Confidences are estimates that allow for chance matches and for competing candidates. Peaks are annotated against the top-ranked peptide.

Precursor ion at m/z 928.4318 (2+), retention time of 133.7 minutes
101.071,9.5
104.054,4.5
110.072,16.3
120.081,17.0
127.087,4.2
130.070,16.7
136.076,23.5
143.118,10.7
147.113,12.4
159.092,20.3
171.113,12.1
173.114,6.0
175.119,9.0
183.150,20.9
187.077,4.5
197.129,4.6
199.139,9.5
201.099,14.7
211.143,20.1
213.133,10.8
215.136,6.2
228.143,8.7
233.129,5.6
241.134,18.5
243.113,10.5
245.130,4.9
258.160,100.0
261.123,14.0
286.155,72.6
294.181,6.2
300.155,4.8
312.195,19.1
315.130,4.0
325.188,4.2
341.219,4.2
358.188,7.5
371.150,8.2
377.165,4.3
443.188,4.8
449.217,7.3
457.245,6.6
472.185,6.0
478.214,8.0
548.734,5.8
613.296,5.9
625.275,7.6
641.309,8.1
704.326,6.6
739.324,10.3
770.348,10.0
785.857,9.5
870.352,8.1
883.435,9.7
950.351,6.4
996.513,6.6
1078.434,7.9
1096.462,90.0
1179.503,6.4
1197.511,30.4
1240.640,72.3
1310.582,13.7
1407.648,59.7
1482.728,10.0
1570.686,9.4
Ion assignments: 147.113 -> y1; 377.165 -> y3; 478.214 -> y4; 625.275 -> y5; 739.324 -> y6; 870.352 -> y7; 1096.462 -> y9; 548.734 -> y9²⁺; 1197.511 -> y10; 1310.582 -> y11; 1407.648 -> y12; 704.326 -> y12²⁺; 1570.686 -> y13; 785.857 -> y13²⁺; 286.155 -> b2; 449.217 -> b3; 1078.434 -> y9-H2O; 1179.503 -> y10-H2O; 258.160 -> a2; 183.150 -> PL-CO internal; 197.129 -> LT-H2O internal; 211.143 -> PL internal; 215.136 -> LT internal; 233.129 -> YP-CO internal; 261.123 -> YP internal; 472.185 -> PEMN internal; 104.054 -> imm. M; 120.081 -> imm. F; 136.076 -> imm. Y; 159.092 -> imm. W
ID: WVYPLTPEMNFTDDK
Posterior probability: 99%
Modifications: none | Molecular formula: C86H122N18O26S | Monoisotopic mass: 1854.8498 Da | Precursor error: -0.4 ppm | Matched intensity: 63% | Cleavages seen: 11 of 14 | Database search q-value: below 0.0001 | Residues whose order the peaks leave open: W1-V2, P7-E8

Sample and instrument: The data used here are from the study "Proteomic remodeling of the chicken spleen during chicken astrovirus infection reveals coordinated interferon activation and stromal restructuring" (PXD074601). This one is from Gallus gallus. The study asks how chicken astrovirus infection, linked to white chick syndrome, changes the spleen proteome. Twenty-one-day-old specific-pathogen-free White Leghorn chickens were orally infected with the virus or given PBS, and spleens taken 4 days later were compared by label-free quantitative proteomics and integrated with earlier RNA-seq data. Experimental condition: strain: specific-pathogen-free White Leghorn; material: spleen; time: 4 days post-infection. Peptides were produced with trypsin as the protease. Instrument for these spectra: Q Exactive.